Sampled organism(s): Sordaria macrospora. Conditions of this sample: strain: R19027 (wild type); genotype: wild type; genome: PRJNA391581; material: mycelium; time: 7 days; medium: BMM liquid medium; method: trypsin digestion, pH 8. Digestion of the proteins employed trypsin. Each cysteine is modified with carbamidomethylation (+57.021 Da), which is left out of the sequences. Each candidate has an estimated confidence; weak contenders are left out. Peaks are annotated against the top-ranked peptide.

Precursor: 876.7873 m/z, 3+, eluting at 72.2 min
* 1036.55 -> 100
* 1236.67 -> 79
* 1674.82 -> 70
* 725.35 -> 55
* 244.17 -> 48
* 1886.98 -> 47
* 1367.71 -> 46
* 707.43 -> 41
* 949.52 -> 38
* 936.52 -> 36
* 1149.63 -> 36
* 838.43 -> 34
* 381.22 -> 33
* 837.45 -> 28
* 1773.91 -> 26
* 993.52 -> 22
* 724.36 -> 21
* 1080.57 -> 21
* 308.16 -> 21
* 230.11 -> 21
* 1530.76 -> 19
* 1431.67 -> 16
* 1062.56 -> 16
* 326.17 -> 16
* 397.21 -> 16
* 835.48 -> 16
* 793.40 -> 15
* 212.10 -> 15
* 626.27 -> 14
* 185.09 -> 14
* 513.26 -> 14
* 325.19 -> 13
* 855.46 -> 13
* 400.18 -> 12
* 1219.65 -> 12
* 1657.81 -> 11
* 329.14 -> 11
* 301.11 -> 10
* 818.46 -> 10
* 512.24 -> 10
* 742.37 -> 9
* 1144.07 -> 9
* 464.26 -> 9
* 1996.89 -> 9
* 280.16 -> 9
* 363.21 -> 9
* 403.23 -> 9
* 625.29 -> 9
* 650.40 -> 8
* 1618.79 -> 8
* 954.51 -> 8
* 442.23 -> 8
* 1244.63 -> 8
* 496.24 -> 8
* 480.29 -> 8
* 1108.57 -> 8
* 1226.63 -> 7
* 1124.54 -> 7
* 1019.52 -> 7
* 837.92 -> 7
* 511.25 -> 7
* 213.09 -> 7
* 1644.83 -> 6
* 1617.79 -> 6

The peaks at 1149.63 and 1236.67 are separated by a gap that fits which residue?
Difference 87.04, in line with serine (S) (residue mass 87.03).

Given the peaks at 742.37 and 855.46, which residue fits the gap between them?
Gap: 113.09 | Match: leucine or isoleucine (L/I) | Residue mass: 113.08

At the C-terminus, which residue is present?
Lysine, K.

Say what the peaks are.
244.17: y2 +PK | 381.22: y3 +H | 480.29: y4 +V | 650.40: y6 +GL | 835.48: y8 +QG | 949.52: y9 +N | 1036.55: y10 +S | 1149.63: y11 +L | 1236.67: y12 +S | 1367.71: y13 +M | 1530.76: y14 +Y | 1617.79: y15 +S | 1674.82: y16 +G | 837.92: y16++ | 1886.98: y18 +LV | 993.52: y19++ +V | 230.11: b2 +QT | 742.37: b7 | 855.46: b8 +L | 363.21: y3-H2O | 818.46: y8-NH3 | 1019.52: y10-NH3 | 1219.65: y12-NH3 | 1657.81: y16-NH3 | 212.10: b2-H2O | 213.09: b2-NH3 | 325.19: b3-H2O | 326.17: b3-NH3 | 397.21: b4-NH3 | 511.25: b5-H2O | 512.24: b5-NH3 | 625.29: b6-H2O | 626.27: b6-NH3 | 724.36: b7-H2O | 725.35: b7-NH3 | 837.45: b8-H2O | 838.43: b8-NH3 | 936.52: b9-H2O | 1080.57: b11-H2O | 301.11: int ADN | 329.14: int DNV | 400.18: int ADNV | 442.23: int DNVL | 1618.79: y15 isotope

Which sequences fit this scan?
QTIADNVLVGSYMSLSNQGGLVHPK (firm, 99%)